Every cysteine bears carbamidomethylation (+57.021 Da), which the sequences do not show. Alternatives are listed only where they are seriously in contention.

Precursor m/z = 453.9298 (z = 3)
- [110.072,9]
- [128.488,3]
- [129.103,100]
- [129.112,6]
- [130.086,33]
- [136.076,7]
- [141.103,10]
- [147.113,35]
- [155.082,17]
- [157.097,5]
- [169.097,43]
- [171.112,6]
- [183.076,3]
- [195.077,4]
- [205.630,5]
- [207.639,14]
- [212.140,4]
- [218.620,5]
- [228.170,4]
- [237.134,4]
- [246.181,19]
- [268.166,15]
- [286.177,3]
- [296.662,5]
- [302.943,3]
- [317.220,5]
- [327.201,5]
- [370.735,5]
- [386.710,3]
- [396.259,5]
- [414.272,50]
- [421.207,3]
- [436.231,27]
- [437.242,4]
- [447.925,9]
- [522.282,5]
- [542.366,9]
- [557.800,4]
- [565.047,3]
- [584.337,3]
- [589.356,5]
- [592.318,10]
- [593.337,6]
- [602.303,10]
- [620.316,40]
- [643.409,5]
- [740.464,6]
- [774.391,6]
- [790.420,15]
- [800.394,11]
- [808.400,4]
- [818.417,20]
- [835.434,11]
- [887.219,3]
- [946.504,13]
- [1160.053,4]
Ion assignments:
129.103	y1-H2O
129.112	Imm-R
130.086	y1-NH3
141.103	internal AP-CO
147.113	y1
155.082	a2
169.097	internal AP
171.112	internal AV
183.076	b2
207.639	y4++
218.620	b4++
228.170	y2-H2O
246.181	y2
268.166	internal PAV
317.220	y3
327.201	internal PTK
370.735	y7++
396.259	y4-H2O
414.272	y4
436.231	b4
447.925	parent-H2O+++
522.282	b10++
542.366	y5
557.800	b11++
589.356	y11++
592.318	a6
602.303	b6-H2O
620.316	b6
643.409	y6
740.464	y7
790.420	a8
800.394	b8-H2O
818.417	b8
946.504	b9
Rank 1: [Gln->pyro-Glu]-QAPRPSPTKPAVK, 99%
Theoretical neutral mass: 1358.7670 Da
Precursor error: +0.4 ppm
Explained intensity: 85%
Bond coverage: 9 of 12
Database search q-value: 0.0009
Order not fixed by the main ion series: Q1-A2, P3-R4, P5-S6

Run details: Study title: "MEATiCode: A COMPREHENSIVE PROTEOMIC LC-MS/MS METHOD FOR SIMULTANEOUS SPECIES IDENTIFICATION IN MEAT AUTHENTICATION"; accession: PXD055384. Sample conditions: extract: ammonium bicarbonate protein extract, tryptic digest. Enzymatic digestion was performed using trypsin. How were the spectra acquired? On Q Exactive, using HCD.